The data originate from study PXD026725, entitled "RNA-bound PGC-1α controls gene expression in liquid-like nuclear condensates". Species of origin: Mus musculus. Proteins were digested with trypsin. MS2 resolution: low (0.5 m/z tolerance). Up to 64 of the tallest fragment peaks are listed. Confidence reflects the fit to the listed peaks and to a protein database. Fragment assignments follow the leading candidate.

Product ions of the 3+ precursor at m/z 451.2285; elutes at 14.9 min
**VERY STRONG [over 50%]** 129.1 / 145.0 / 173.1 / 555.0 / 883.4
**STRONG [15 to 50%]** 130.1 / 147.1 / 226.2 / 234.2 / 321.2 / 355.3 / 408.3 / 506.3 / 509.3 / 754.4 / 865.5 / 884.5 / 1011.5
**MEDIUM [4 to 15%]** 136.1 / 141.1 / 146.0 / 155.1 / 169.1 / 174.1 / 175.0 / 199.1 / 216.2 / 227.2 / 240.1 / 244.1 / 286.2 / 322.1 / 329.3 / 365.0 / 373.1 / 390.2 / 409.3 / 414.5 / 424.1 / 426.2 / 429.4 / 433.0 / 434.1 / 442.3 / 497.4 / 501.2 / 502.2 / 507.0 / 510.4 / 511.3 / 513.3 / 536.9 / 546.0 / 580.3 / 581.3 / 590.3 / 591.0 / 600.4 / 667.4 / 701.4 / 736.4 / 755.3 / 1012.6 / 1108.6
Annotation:
129.1	y1-H2O
145.0	a2
147.1	y1
155.1	b2-H2O
173.1	b2
226.2	b3-H2O
234.2	y2
244.1	b3
321.2	y3
390.2	y4-H2O
408.3	y4
409.3	y4 iso1
442.3	y9++
497.4	y10-H2O++
506.3	y10++
509.3	y5
510.4	y5 iso1
546.0	y11-H2O++
555.0	y11++
580.3	y6
590.3	y12++
667.4	y7
736.4	y8-H2O
754.4	y8
755.3	y8 iso1
865.5	y9-H2O
883.4	y9
884.5	y9 iso1
1011.5	y10
1012.6	y10 iso1
1108.6	y11
Peptide: TAAPKESSATSSSK
How sure: very high, 99%
PTMs: none | Formula: C54H94N16O24 | Theoretical neutral mass: 1350.6627 Da | Precursor mass error: +0.7 ppm | Bonds covered: 12 of 13 | Organism: Mus musculus | Neutral mass: 1350.664 Da